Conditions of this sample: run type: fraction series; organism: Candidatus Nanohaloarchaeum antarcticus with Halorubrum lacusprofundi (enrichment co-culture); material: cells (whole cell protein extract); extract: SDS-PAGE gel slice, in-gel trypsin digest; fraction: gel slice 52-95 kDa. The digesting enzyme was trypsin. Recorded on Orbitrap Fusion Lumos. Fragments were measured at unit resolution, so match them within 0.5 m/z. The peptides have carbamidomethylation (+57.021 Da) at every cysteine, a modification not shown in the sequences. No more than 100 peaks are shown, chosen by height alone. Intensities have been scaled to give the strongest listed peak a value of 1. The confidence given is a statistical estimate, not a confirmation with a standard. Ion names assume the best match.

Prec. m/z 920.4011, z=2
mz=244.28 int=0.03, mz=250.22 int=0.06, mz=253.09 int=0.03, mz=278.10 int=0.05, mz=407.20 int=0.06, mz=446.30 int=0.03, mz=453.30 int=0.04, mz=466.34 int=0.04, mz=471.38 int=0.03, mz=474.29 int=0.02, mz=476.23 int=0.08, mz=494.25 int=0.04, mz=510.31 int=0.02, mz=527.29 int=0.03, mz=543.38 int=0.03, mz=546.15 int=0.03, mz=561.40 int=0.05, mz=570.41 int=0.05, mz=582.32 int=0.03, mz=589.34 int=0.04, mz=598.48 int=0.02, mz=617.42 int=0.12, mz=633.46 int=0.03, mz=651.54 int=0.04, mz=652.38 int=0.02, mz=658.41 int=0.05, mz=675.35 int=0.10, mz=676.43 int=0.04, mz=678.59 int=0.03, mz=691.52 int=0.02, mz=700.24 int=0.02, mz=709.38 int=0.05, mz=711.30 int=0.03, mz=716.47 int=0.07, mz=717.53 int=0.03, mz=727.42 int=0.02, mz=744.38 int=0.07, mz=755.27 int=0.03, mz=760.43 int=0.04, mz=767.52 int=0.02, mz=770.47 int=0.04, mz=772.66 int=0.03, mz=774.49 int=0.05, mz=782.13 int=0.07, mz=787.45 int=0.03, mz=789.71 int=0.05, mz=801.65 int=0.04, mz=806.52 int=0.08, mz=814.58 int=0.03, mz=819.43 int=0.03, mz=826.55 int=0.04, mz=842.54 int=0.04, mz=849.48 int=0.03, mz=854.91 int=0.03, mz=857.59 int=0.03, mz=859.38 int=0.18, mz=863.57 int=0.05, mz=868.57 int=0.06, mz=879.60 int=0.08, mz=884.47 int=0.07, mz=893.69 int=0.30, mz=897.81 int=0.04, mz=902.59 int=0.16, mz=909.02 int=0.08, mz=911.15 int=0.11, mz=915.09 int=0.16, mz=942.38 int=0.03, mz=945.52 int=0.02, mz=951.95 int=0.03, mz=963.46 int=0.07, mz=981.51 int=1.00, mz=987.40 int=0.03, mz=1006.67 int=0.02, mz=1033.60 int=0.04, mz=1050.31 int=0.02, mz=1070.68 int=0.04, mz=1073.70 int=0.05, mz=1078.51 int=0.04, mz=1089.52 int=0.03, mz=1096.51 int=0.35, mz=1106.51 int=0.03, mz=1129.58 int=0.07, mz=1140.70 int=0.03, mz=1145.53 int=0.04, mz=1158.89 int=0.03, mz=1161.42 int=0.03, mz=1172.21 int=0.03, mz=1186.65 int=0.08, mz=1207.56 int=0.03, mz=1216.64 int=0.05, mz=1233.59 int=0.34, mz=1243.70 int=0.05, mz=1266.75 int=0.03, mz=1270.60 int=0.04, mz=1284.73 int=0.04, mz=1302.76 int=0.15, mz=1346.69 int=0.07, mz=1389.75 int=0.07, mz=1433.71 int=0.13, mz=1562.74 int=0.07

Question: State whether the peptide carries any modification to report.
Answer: No.

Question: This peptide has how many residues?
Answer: It has 15 residues.

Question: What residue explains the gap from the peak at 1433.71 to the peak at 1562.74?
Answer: A gap of 129.03 fits glutamate (E), residue mass 129.04.

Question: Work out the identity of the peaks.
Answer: 570.41 y4, 770.47 y6, 884.47 y7, 981.51 y8, 1096.51 y9, 1233.59 y10, 617.42 y10(2+), 1346.69 y11, 1433.71 y12, 1562.74 y13, 278.10 b2, 494.25 b4, 744.38 b6, 859.38 b7, 1270.60 b11, 963.46 y8-18, 1078.51 y9-18, 1216.64 y10-17, 476.23 b4-18, 589.34 b5-18, 727.42 b6-17, 250.22 a2, 466.34 a4, 716.47 a6, 911.15 prec-18(2+)

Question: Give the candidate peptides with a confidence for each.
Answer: NYESLHDPNAEYTMR
How sure: 99%